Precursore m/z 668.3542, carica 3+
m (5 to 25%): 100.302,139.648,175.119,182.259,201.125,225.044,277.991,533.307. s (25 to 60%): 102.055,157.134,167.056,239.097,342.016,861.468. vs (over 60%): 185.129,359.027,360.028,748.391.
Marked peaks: immonium E = 102.06 | a(2) = 157.13 | y(1) = 175.12 | b(2) = 185.13 | y(5) = 533.31 | y(7) = 748.39 | y(8) = 861.47
Possible identities:
1. LAEAMAEIEAILSQSLSAR	probable, 90%
Modifications: none | Elemental formula: C85H147N23O30S | Calculated monoisotopic mass: 2002.0405 Da | Bonds covered: 5 of 18 | Taxon: Bacillus subtilis | Observed mass: 2002.041 Da

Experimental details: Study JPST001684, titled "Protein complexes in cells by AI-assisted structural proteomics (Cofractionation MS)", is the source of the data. Derived from Bacillus subtilis subsp. subtilis str. 168. Conditions of this sample: strain: 168. Protein cleavage by trypsin. The instrument in this experiment was Q Exactive.